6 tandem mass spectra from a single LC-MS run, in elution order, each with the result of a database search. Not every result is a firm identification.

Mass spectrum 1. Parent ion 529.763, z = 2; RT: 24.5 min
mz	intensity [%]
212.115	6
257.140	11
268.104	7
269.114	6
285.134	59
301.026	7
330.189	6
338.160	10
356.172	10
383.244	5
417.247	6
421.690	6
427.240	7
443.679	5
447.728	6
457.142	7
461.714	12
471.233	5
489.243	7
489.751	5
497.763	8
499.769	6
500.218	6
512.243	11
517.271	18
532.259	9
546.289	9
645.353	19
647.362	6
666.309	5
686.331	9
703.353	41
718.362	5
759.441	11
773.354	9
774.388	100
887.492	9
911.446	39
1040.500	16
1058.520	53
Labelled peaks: 517.271 [y4+] | 703.353 [y5+ +W] | 774.388 [y6+ +A] | 911.446 [y7+ +H] | 285.134 [b2+ +FH] | 356.172 [b3+ +A] | 338.160 [b3-H2O+] | 257.140 [a2+] | 1058.520 [prec+] | 471.233 [internal-AWNV]
ID: FHAWNVER
Match confidence: high
Calculated mass: 1057.5094 Da
Intensity explained: 59%
Organism: Caulobacter vibrioides

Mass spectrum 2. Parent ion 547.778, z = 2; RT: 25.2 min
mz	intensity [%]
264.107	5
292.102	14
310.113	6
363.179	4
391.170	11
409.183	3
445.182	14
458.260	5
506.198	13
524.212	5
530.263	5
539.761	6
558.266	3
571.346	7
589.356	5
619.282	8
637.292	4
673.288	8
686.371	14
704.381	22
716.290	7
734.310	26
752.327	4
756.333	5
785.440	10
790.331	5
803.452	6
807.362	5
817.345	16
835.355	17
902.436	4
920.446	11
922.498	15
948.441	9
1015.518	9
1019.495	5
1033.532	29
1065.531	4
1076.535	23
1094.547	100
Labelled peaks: 458.260 [y4+] | 571.346 [y5+ +L] | 686.371 [y6+ +D] | 785.440 [y7+ +V] | 922.498 [y8+ +H] | 310.113 [b3+ +GDH] | 409.183 [b4+ +V] | 524.212 [b5+ +D] | 637.292 [b6+ +L] | 734.310 [b7+ +D(-18.01)] | 835.355 [b8+ +T] | 948.441 [b9+ +L] | 292.102 [b3-H2O+] | 391.170 [b4-H2O+] | 506.198 [b5-H2O+] | 619.282 [b6-H2O+] | 817.345 [b8-H2O+] | 807.362 [a8+] | 920.446 [a9+] | 1094.547 [prec+]
ID: GDHVDLD(-18.01)TLK
Match confidence: low
Runners-up: GDHVDLDT(-18.01)LK (very low); GDHVD(-18.01)LDTLK (very low)
Organism: Caulobacter vibrioides

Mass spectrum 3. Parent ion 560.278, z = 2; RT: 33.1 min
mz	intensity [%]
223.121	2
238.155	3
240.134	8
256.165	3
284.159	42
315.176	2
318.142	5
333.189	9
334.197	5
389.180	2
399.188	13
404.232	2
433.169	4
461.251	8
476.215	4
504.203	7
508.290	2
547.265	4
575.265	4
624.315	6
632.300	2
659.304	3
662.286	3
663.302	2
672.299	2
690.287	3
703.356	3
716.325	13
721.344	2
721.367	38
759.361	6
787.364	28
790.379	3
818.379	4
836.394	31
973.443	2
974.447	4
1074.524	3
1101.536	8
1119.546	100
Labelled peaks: 333.189 [y2+ +WK] | 404.232 [y3+ +A] | 461.251 [y4+ +G] | 624.315 [y5+ +Y] | 721.367 [y6+ +P] | 836.394 [y7+ +D] | 284.159 [b3+ +T(-18.01)SI] | 399.188 [b4+ +D] | 659.304 [b6+ +PY] | 716.325 [b7+ +G] | 787.364 [b8+ +A] | 973.443 [b9+ +W] | 818.379 [y7-H2O+] | 256.165 [a3+] | 1119.546 [prec+] | 318.142 [internal-PYG] | 389.180 [internal-PYGA] | 433.169 [internal-DPYG] | 575.265 [internal-PYGAW]
ID: T(-18.01)SIDPYGAWK
Match confidence: low
Runners-up: TS(-18.01)IDPYGAWK (very low)
Organism: Caulobacter vibrioides

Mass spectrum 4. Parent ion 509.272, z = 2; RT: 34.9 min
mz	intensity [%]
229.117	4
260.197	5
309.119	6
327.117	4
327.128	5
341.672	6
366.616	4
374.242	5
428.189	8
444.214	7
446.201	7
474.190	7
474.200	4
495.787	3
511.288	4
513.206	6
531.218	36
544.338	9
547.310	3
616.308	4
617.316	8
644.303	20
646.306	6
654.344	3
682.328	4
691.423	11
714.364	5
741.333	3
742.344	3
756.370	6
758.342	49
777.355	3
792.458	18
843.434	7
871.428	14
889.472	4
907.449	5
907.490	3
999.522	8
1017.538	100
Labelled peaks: 260.197 [y2+ +LK] | 374.242 [y3+ +N] | 544.338 [y5+ +GL] | 691.423 [y6+ +F] | 792.458 [y7+ +T] | 889.472 [y8+ +D(-18.01)] | 327.128 [b3+ +QD(-18.01)T] | 474.200 [b4+ +F] | 531.218 [b5+ +G] | 644.303 [b6+ +L] | 758.342 [b7+ +N] | 871.428 [b8+ +L] | 309.119 [b3-H2O+] | 513.206 [b5-H2O+] | 741.333 [b7-NH3+] | 446.201 [a4+] | 616.308 [a6+] | 843.434 [a8+] | 1017.538 [prec+]
ID: QD(-18.01)TFGLNLK
Match confidence: medium

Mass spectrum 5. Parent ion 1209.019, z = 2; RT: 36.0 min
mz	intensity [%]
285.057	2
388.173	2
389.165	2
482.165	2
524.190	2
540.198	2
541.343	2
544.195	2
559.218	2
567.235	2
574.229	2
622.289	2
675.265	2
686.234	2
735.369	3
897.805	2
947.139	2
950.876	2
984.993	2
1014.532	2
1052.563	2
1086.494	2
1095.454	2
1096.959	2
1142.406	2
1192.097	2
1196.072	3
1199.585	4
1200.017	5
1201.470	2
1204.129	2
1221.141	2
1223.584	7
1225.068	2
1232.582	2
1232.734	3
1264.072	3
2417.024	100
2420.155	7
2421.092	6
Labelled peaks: 622.289 [y5+] | 735.369 [y6+ +L] | 1095.454 [y20++] | 574.229 [b5+] | 1200.017 [prec-H2O++] | 2417.024 [prec+]
ID: INC(+57.02)DATN(+0.98)GSSFDQAAELC(+57.02)DSIK
Match confidence: low
Runners-up: INC(+57.02)DATNGSSFDQ(+0.98)AAELC(+57.02)DSIK (very low)

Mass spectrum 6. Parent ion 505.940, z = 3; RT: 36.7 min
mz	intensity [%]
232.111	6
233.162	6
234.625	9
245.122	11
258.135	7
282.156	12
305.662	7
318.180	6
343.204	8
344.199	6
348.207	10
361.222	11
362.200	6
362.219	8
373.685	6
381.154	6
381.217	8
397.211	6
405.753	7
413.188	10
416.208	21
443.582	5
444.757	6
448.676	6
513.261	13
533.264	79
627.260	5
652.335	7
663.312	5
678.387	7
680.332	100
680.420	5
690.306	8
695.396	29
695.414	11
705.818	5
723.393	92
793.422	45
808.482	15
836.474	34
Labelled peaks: 361.222 [y3+ +VSR] | 533.264 [y5+ +GD] | 680.332 [y6+ +F] | 793.422 [y7+ +L] | 397.211 [y7++] | 678.387 [y12++] | 416.208 [b3+ +C(+57.02)VR] | 513.261 [b4+ +P] | 305.662 [b5++ +P] | 723.393 [b6+ +I] | 362.200 [b6++] | 836.474 [b7+ +L] | 245.122 [y2-NH3+] | 343.204 [y3-H2O+] | 344.199 [y3-NH3+] | 258.135 [y5-H2O++] | 663.312 [y6-NH3+] | 444.757 [y8-H2O++] | 232.111 [a2+] | 695.396 [a6+] | 808.482 [a7+] | 318.180 [internal-LFG]
ID: C(+57.02)VRPPILFGDVSR
Match confidence: high
Calculated mass: 1514.8028 Da
Intensity explained: 80%
Organism: Caulobacter vibrioides

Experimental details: The specimen is from Caulobacter vibrioides NA1000. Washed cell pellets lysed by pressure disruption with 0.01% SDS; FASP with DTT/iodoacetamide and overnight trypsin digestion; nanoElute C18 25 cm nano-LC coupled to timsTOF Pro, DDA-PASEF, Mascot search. Enzymatic digestion was performed using trypsin. Acquisition instrument: timsTOF Pro.